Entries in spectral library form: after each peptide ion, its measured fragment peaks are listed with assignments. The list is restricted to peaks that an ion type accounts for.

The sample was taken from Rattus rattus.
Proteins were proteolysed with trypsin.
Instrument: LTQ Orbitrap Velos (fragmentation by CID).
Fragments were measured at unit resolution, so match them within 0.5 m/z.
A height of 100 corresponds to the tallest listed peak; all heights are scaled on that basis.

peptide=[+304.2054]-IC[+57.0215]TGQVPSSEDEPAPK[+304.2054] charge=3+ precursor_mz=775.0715
274.8 = 6 (y2++) | 359.0 = 15 (y4++) | 418.4 = 5 (b1) | 451.4 = 4 (y1) | 548.4 = 36 (y2) | 549.4 = 7 (y2 13C) | 578.4 = 2 (b2) | 619.5 = 3 (y3) | 672.0 = 6 (y10-H2O++) | 679.5 = 3 (b3) |
681.1 = 41 (y10++) | 716.6 = 65 (y4) | 717.6 = 19 (y4 13C) | 730.7 = 5 (y11++) | 795.5 = 4 (b12-H2O++) | 804.7 = 15 (b12++) | 845.6 = 3 (y5) | 853.2 = 3 (b13++) | 864.5 = 17 (b5) | 865.6 = 5 (b5 13C) |
888.5 = 8 (b14++) | 953.8 = 3 (y15++) | 960.7 = 6 (y6) | 963.6 = 100 (b6) | 964.6 = 41 (b6 13C) | 1360.7 = 3 (y10) | 1363.7 = 3 (b10) | 1478.7 = 3 (b11) | 1607.7 = 14 (b12) | 1608.7 = 10 (b12 13C)
Probability correct: 0.99

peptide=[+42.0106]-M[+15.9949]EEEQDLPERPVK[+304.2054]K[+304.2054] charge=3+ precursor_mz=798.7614
420.3 = 10 (a3) | 451.4 = 11 (y1) | 525.9 = 21 (y8+++) | 606.8 = 11 (y10+++) | 618.7 = 25 (y5++) | 692.8 = 16 (y12+++) | 731.5 = 100 (y7++) | 735.8 = 14 (y13+++) | 756.3 = 14 (b12++) | 788.2 = 9 (y8++) |
820.4 = 10 (b6) | 845.8 = 33 (y9++) | 909.7 = 28 (y10++) | 965.3 = 6 (y11-H2O++) | 974.3 = 25 (y11++) | 1038.7 = 9 (y12++) | 1079.7 = 9 (y4) | 1103.1 = 6 (y13++)
Probability correct: 0.99